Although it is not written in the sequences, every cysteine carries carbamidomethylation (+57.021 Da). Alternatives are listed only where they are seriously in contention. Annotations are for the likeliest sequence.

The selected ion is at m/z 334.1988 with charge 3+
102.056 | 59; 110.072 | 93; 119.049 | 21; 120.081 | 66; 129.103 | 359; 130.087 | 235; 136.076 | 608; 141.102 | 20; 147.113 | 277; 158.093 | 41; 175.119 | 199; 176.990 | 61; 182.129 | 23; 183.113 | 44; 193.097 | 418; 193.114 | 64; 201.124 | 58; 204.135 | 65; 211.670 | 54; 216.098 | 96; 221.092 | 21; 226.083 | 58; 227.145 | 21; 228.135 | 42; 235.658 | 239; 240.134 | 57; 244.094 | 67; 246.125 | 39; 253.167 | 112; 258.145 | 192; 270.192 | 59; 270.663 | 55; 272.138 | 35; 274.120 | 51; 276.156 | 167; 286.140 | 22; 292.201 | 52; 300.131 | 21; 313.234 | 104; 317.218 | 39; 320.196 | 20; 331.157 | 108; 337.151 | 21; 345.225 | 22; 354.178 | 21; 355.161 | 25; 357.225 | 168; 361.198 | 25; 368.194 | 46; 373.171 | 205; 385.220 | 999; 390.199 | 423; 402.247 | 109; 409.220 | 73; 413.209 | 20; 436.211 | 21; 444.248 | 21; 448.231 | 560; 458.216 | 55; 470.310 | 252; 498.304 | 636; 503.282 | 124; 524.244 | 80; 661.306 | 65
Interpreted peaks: 102.056 [imm. E], 129.103 [y1-18], 130.087 [y1-17], 147.113 [y1], 193.114 [b3^2], 216.098 [int(NE-28)], 226.083 [int(NE-18)], 228.135 [int(IN)], 244.094 [int(NE)], 253.167 [b2-17], 258.145 [y2-18], 270.192 [b2], 272.138 [int(RD)], 276.156 [y2], 357.225 [a3], 368.194 [b3-17], 373.171 [y3-17], 385.220 [b3], 390.199 [y3], 444.248 [y7^2], 470.310 [a4], 498.304 [b4], 503.282 [y4]
Call: LRDIINEK
Estimated probability: 99%
Modified residues: none | Formula: C43H77N13O14 | Calculated mass: 999.5713 Da | Protein: Proline racemase (CD630_32370, Q17ZY4) | Species: Clostridioides difficile | Measured neutral mass: 999.575 Da

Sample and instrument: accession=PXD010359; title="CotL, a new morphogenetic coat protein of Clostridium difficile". Sampled organism(s): Clostridioides difficile 630. The study characterises CotL, a spore coat protein of Clostridioides difficile needed for assembly of the spore coat and exosporium. Shotgun proteomics of purified spores was used to identify spore proteins. Only one run, from strain 630 spores, is deposited here. Sample conditions: strain: 630; material: spores; extract: total spore proteins, urea 8 M. Digestion protease: trypsin. For these measurements the instrument was Q Exactive HF and fragmentation was done by HCD.